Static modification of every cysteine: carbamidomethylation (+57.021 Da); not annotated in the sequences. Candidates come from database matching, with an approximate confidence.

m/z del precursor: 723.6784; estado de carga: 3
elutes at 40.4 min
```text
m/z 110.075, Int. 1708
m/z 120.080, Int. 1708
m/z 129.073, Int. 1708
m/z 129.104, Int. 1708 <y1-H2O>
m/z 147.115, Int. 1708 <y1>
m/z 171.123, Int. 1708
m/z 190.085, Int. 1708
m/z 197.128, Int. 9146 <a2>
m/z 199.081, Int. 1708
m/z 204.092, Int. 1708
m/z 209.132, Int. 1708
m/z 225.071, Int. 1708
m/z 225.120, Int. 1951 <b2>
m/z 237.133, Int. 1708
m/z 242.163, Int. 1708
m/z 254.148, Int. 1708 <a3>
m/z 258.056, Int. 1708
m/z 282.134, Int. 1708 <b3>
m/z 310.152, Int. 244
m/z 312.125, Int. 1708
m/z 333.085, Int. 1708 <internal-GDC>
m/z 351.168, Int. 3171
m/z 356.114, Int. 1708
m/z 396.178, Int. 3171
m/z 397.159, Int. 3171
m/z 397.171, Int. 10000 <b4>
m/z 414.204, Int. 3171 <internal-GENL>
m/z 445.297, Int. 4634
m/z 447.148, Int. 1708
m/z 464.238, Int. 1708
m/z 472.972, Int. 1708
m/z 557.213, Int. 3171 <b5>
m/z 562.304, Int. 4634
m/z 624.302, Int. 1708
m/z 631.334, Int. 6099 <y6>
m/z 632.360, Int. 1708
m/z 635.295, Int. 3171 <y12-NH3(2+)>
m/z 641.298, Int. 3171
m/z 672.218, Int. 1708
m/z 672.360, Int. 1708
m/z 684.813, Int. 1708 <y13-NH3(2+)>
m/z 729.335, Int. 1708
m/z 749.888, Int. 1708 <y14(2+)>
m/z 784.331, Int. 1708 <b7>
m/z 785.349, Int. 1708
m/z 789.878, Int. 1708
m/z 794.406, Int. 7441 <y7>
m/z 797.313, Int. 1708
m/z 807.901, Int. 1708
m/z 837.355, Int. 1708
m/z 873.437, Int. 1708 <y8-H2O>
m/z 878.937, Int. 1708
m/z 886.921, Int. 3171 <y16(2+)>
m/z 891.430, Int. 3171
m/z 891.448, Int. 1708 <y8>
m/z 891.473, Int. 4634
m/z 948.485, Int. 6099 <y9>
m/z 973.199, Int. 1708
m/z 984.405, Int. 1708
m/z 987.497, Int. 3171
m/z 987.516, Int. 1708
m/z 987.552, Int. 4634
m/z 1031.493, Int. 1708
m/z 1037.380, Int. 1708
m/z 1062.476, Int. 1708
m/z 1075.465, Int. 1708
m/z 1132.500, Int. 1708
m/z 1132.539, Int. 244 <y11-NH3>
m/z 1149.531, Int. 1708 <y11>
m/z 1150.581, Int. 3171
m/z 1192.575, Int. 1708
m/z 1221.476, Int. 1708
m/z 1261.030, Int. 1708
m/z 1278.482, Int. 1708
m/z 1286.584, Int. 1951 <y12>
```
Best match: [-17.0265]-QIGDCNLVHSNGPYGENLAK
How sure: very strong
Modified residues: cyclisation to pyroglutamate on the N-terminus
Monoisotopic mass: 2167.9957 Da
Matched intensity: 41%
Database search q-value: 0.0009

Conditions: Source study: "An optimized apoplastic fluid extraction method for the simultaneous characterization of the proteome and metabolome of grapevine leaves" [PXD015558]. Derived from Vitis vinifera. Apoplastic fluid from vacuum-infiltrated leaves; proteins precipitated with ammonium acetate in methanol, separated by 1D gel into two fractions, in-gel trypsin digestion; nanoLC425 Eksigent coupled to a TripleTOF 6600, search against NCBI Vitis vinifera. Recorded for this sample: material: leaf apoplastic fluid; extract: apoplastic proteins, methanol/ammonium acetate precipitated, in-gel trypsin digest. Protease used: trypsin. The instrument used was TripleTOF 6600.